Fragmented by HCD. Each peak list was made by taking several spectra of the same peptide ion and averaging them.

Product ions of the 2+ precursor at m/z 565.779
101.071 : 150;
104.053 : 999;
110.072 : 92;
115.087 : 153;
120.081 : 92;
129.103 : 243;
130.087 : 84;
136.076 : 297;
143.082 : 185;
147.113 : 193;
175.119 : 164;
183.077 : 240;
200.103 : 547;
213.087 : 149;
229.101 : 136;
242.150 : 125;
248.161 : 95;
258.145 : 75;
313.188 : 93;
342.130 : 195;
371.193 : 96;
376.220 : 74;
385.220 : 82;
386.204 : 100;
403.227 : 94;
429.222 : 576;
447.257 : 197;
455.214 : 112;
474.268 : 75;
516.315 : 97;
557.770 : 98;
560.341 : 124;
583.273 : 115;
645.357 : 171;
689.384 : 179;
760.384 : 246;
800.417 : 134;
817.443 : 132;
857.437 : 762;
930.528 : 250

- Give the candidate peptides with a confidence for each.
  AAMPDELQQK
Confidence: high

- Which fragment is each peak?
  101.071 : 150 [Imm-Q];
104.053 : 999 [Imm-M];
110.072 : 92 [unknown];
115.087 : 153 [a2];
120.081 : 92 [unknown];
129.103 : 243 [y1-H2O];
130.087 : 84 [y1-NH3];
136.076 : 297 [unknown];
143.082 : 185 [b2];
147.113 : 193 [y1];
175.119 : 164 [unknown];
183.077 : 240 [unknown];
200.103 : 547 [unknown];
213.087 : 149 [internal PD];
229.101 : 136 [internal MP];
242.150 : 125 [internal LQ];
248.161 : 95 [unknown];
258.145 : 75 [y2-NH3];
313.188 : 93 [unknown];
342.130 : 195 [internal PDE];
371.193 : 96 [internal ELQ];
376.220 : 74 [unknown];
385.220 : 82 [y3-H2O];
386.204 : 100 [y3-NH3];
403.227 : 94 [y3];
429.222 : 576 [y7(2+)];
447.257 : 197 [unknown];
455.214 : 112 [internal PDEL];
474.268 : 75 [unknown];
516.315 : 97 [y4];
557.770 : 98 [unknown];
560.341 : 124 [unknown];
583.273 : 115 [internal PDELQ];
645.357 : 171 [y5];
689.384 : 179 [unknown];
760.384 : 246 [y6];
800.417 : 134 [unknown];
817.443 : 132 [unknown];
857.437 : 762 [y7];
930.528 : 250 [unknown]

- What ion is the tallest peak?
  m/z 104.053 represents Imm-M, namely the immonium ion of methionine.